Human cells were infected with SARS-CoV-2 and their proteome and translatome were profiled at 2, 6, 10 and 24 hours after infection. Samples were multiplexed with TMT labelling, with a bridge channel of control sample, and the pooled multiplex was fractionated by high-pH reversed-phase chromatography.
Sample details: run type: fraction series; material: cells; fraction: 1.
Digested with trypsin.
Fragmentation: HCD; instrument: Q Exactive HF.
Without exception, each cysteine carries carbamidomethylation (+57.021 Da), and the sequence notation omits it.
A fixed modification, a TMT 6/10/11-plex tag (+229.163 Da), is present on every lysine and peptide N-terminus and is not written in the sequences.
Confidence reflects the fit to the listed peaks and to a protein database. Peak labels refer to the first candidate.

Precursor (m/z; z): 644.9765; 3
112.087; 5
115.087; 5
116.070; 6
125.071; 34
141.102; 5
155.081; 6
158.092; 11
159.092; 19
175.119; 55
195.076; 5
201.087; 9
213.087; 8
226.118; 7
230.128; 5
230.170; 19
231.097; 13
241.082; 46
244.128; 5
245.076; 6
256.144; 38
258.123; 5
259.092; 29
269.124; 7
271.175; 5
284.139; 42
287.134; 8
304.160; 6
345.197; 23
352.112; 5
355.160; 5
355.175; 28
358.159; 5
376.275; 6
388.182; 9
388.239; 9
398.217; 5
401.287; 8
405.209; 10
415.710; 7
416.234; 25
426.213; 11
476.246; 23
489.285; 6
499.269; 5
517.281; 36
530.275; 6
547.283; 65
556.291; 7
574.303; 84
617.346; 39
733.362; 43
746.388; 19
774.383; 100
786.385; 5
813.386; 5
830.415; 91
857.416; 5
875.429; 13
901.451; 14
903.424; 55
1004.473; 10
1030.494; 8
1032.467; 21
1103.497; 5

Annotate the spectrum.
immonium R-NH3 (112.087) | y1-NH3 (158.092) | immonium W (159.092) | y1 (175.119) | int(AE) (201.087) | int(TE-H2O) (213.087) | int(AAT-H2O) (226.118) | int(WA-CO) (230.128) | tag ion (230.170) | int(TE) (231.097) | int(EE-H2O) (241.082) | int(AAT) (244.128) | int(PW-CO) (256.144) | int(WA) (258.123) | int(EE) (259.092) | int(PW) (284.139) | y2-NH3 (287.134) | y2 (304.160) | b1 (345.197) | int(APW) (355.175) | y3-NH3 (388.182) | a2 (388.239) | y3 (405.209) | y7++ (415.710) | b2 (416.234) | int(APWA) (426.213) | y4 (476.246) | a3 (489.285) | b3-H2O (499.269) | b3 (517.281) | y5 (547.283) | b4-H2O (556.291) | b4 (574.303) | y6 (733.362) | a6 (746.388) | b6 (774.383) | y7-NH3 (813.386) | y7 (830.415) | a7 (875.429) | y8 (901.451) | b7 (903.424) | a8 (1004.473) | y9 (1030.494) | b8 (1032.467) | b9 (1103.497)

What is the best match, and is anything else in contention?
DATGAEEEAPWAATER (0.99)

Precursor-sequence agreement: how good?
The calculated m/z comes out at 644.9761, for an error of +0.7 ppm.